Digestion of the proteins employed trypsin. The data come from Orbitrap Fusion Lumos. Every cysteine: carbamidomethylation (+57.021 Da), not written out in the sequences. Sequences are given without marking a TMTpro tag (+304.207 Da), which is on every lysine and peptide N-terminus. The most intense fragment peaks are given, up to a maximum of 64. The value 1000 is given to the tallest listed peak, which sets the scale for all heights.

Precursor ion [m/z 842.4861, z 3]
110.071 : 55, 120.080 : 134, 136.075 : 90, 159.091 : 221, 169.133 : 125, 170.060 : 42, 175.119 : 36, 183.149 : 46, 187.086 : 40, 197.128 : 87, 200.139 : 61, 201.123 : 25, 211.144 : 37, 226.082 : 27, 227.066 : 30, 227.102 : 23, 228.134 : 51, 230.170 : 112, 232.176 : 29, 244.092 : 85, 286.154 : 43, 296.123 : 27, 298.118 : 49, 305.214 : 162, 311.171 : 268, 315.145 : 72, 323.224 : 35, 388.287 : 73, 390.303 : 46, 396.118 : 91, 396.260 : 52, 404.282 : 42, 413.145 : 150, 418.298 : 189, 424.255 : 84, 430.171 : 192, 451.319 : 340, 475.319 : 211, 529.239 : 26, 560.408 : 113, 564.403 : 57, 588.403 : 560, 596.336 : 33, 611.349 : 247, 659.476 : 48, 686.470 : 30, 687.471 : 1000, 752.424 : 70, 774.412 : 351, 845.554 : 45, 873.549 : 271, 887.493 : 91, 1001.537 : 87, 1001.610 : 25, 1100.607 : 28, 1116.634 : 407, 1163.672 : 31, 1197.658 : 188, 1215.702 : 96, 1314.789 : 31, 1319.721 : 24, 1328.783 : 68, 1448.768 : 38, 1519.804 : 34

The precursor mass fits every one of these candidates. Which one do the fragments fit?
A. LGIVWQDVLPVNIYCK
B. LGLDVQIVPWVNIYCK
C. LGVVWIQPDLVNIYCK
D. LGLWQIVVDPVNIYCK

Answer A: LGIVWQDVLPVNIYCK. b and y ions that find a matching peak: 16 for A, 9 for B, 8 for C and 11 for D.

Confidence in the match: 0.99
Explained peaks: b4 at 687.471, b3 at 588.403, b7 at 1116.634, y3 at 774.412, y1 at 451.319, b5 at 873.549, internal PVN at 311.171, y2 at 611.349, W immonium at 159.091, b2 at 475.319, internal WQD at 430.171, b1 at 418.298, y7 at 1197.658, intact tag at 305.214, internal PV-CO at 169.133, a3 at 560.408, b8 at 1215.702, y4 at 887.493, Y immonium at 136.075, internal PV at 197.128, y5 at 1001.537, internal QD at 244.092, internal LPVN at 424.255, internal WQ at 315.145, b9 at 1328.783, internal NI-CO at 200.139, internal NI at 228.134, a4 at 659.476, internal LP-CO at 183.149, a1 at 390.303, a5 at 845.554, internal VW at 286.154, internal LP at 211.144, y6 at 1100.607, internal VWQD at 529.239, b6 at 1001.610